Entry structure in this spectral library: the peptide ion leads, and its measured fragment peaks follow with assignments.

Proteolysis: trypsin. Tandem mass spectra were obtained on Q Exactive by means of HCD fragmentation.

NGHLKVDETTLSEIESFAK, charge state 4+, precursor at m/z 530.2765
147.113 / 49.27 (y1)
173.128 / 12.66
177.102 / 49.00
187.144 / 19.68 (internal-TL-CO)
189.087 / 14.55 (internal-SE-CO)
197.128 / 16.61 (internal-TL-H2O)
199.071 / 22.55 (internal-SE-H2O)
201.123 / 18.70 (y2-NH3)
215.139 / 19.68 (internal-TL)
217.082 / 27.98 (internal-SE)
218.150 / 53.17 (y2)
235.108 / 12.93 (internal-SF)
243.134 / 15.41 (internal-EI)
244.166 / 25.44
245.077 / 12.61 (internal-DE)
290.186 / 26.51
309.130 / 23.33 (b3)
331.234 / 13.99
346.141 / 16.21
365.218 / 17.41 (y3)
422.215 / 15.45 (b4)
452.250 / 61.38 (y4)
488.746 / 12.27 (b9-H2O++)
539.270 / 33.20 (b10-H2O++)
548.275 / 20.37 (b10++)
561.339 / 13.99
563.283 / 28.37 (y5-H2O)
581.293 / 100.00 (y5)
613.367 / 29.52
621.284 / 17.41
639.329 / 12.78 (b12-H2O++)
677.365 / 52.93
682.314 / 14.20
694.377 / 51.22 (y6)
700.322 / 14.17
712.435 / 14.32
776.434 / 21.56
791.388 / 20.97
823.418 / 15.67 (y7)
910.450 / 11.78 (y8)
Confidence: very high